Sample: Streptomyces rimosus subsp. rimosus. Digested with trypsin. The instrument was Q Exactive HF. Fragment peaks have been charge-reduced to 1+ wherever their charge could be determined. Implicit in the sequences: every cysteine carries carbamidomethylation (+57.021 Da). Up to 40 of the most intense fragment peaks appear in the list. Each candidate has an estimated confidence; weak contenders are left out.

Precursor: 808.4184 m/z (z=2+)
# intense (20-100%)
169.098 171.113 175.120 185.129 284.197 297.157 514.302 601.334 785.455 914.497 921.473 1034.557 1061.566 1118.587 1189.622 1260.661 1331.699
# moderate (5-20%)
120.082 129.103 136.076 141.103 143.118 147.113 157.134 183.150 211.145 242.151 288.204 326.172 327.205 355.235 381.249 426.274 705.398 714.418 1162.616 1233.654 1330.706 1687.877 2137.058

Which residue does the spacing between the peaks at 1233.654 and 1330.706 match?
The two peaks differ by 97.052; this matches proline (P), residue mass 97.053.

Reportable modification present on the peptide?
Negative.

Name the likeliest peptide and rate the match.
- GLDPAQITDWSSVVK (prob. 99%)

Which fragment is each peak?
ion	m/z
y1-H2O	129.103
a2	143.118
y1	147.113
b2	171.113
internal PAQ	297.157
internal LDP	326.172
y6	705.398
y8	921.473
y9	1034.557
y10	1162.616
y11	1233.654
y12	1330.706

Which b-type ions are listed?
b2.

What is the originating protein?
Lipoprotein (SRIMR7_39695, A0ABY3ZDP2), residues 411 to 425.

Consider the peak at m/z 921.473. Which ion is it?
m/z 921.473 is labelled y8, which refers to the last 8 residues (TDWSSVVK), charge 1+.